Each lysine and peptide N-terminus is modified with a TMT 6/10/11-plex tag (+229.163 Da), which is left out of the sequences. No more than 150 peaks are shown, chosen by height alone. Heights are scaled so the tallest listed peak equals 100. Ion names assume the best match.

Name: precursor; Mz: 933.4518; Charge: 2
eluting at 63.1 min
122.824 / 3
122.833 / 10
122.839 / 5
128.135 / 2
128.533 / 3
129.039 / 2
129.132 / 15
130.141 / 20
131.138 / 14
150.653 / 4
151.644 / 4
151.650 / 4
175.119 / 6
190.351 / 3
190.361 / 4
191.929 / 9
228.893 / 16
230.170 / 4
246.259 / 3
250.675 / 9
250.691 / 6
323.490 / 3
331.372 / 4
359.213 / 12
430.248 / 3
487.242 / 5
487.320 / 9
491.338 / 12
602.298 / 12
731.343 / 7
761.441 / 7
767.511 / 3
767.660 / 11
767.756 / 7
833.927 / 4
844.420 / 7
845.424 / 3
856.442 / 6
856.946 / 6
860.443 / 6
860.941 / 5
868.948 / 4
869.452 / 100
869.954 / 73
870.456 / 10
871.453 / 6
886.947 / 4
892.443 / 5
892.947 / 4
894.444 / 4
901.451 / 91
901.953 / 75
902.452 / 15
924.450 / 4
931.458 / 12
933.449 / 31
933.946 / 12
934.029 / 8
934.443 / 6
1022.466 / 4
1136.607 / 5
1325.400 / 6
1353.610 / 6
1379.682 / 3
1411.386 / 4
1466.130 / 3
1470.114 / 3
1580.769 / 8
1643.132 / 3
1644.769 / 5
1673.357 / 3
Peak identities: 175.119 = y1+, 1022.466 = y9+, 359.213 = b1+, 430.248 = b2+, 602.298 = b4+, 731.343 = b5+, 844.420 = b6+, 931.458 = b7+, 901.451 = parent-CH4SO++, 924.450 = parent-H2O++, 933.449 = parent++, 230.170 = cleaved tag, 128.135 = reporter, 129.132 = reporter, 130.141 = reporter, 131.138 = reporter, 845.424 = b6+ iso1, 901.953 = parent-CH4SO++ iso1, 902.452 = parent-CH4SO++ iso2, 933.946 = parent++ iso1, 934.443 = parent++ iso2
Peptide call: EAGDELSPGVNM(ox)M(ox)VR
Match confidence: 90%
Mods: oxidation on M12 and oxidation on M13
Molecular formula: C73[13C]4H129N20[15N]O28S2
Backbone bonds with an ion: 7 of 14
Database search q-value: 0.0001
Protein: DNA-directed RNA polymerase subunit beta (rpoB, A0AAQ2MYH5)
Protein positions: 893-907
Observed mass: 1864.889 Da

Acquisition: The sample analysed here came from Lacticaseibacillus rhamnosus. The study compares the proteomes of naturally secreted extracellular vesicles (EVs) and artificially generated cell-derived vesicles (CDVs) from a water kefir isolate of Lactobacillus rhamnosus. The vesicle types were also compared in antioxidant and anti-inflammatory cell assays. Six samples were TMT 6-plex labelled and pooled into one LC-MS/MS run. Digested with trypsin. The method of fragmentation was HCD.